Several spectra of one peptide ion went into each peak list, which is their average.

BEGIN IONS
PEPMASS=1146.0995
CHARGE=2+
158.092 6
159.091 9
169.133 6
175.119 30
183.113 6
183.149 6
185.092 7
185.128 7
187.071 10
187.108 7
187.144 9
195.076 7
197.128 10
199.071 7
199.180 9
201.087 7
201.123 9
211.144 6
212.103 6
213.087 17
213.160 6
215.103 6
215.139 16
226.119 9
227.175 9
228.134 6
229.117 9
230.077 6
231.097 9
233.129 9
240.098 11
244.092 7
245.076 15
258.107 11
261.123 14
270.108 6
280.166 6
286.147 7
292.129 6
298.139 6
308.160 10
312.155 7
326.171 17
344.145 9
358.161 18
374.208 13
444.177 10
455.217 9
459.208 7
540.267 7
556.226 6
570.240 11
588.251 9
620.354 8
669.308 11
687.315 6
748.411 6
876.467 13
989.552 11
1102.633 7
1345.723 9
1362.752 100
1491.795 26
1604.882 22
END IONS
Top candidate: ETIEDVLEPYLIQQGFLQR (confidence 0.99)
PTMs: none
Calculated mass: 2290.1845 Da
Source protein: Holliday junction branch migration complex subunit RuvB (ruvB, P0A812)
Residues the ladder does not order: E1-T2, I3-D5, P9-Y10, G15-Q18
Assignments: 1362.75 (y11+) | 175.12 (y1+) | 1491.80 (y12+) | 1604.88 (y13+) | 358.16 (internal IED) | 213.09 (b2-H2O+) | 326.17 (b3-H2O+) | 215.14 (internal TI) | 245.08 (internal ED) | 261.12 (internal PY) | 876.47 (y7+) | 374.21 (internal PYL) | 989.55 (y8+) | 669.31 (b6-H2O+) | 570.24 (b5-H2O+) | 197.13 (internal TI-H2O) | 231.10 (b2+) | 187.14 (internal TI-CO) | 233.13 (internal PY-CO) | 199.18 (internal LI-CO) | 588.25 (b5+) | 227.18 (internal LI) | 455.22 (b4-H2O+) | 344.15 (internal EDV) | 1345.72 (y11-NH3+) | 620.35 (y5+) | 286.15 (y2-NH3+) | 187.11 (internal DV-CO) | 1102.63 (y9+) | 459.21 (internal TIED) | 158.09 (y1-NH3+) | 748.41 (y6+) | 687.32 (b6+) | 213.16 (internal VL) | 215.10 (internal DV)

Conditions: Organism of origin: Escherichia coli. The fragmentation method was HCD.